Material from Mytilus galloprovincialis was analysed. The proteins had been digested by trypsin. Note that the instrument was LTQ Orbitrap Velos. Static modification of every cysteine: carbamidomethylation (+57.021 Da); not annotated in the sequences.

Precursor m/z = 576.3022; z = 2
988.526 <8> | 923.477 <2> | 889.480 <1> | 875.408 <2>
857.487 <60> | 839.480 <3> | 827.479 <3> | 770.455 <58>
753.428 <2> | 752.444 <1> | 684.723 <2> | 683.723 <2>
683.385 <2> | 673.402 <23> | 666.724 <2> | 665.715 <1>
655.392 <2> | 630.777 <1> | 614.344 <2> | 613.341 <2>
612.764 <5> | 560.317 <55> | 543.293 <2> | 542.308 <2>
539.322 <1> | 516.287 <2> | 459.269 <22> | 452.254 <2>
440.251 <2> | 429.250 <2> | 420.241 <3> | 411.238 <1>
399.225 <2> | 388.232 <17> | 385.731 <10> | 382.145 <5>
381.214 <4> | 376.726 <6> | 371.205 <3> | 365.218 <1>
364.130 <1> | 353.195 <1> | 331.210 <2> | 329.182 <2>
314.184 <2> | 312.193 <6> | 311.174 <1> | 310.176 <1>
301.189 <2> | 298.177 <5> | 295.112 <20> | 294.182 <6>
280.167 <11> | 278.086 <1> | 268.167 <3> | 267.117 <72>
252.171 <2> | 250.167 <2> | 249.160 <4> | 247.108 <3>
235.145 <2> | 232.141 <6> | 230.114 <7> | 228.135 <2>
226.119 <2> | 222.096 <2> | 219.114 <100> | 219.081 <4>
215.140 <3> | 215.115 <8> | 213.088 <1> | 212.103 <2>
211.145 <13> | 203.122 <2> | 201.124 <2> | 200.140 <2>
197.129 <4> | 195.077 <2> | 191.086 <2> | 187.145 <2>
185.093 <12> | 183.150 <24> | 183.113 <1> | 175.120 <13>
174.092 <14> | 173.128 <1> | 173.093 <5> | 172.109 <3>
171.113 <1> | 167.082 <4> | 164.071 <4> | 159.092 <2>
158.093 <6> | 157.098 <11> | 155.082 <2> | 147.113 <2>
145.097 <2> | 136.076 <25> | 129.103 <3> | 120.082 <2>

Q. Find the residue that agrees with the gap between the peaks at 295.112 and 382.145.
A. The match is serine (S): gap 87.033, residue mass 87.032.

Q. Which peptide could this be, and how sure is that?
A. YMSPLTAGVGR
Certainty: very high, 99%
Competing matches: -

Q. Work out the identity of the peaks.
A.
ion	m/z
a2	267.117
y9	857.487
y8	770.455
y6	560.317
Y immonium	136.076
int(PL-CO)	183.150
y7	673.402
y5	459.269
b2	295.112
y4	388.232
int(PL)	211.145
y1	175.120
int(SP)	185.093
int(GV)	157.098
int(SPL-H2O)	280.167
y8++	385.731
y2-NH3	215.115
y10	988.526
int(TAG)	230.114
y8-H2O++	376.726
y1-NH3	158.093
int(PLT-H2O)	294.182
y2	232.141
int(PLT)	312.193
int(TA)	173.093
b3	382.145
int(SPL)	298.177
int(MS)	219.081
int(SP-H2O)	167.082
int(LT-H2O)	197.129
int(LT)	215.140
y4-NH3	371.205
y9-H2O++	420.241
int(GV-CO)	129.103
y9-H2O	839.480
int(SPLT)	399.225
int(LT-CO)	187.145
y3	331.210
y3-NH3	314.184
int(TAG-H2O)	212.103
y7-H2O	655.392
int(MS-CO)	191.086
y9++	429.250
y8-NH3	753.428
int(TA-CO)	145.097
int(PLTAG)	440.251
int(TAGV)	329.182
int(AGV)	228.135
y6-NH3	543.293
int(TA-H2O)	155.082
y6-H2O	542.308
y8-H2O	752.444
int(PLTAGV)	539.322
b3-H2O	364.130

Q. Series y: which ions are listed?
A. y1, y2, y3, y4, y5, y6, y7, y8, y9 and y10.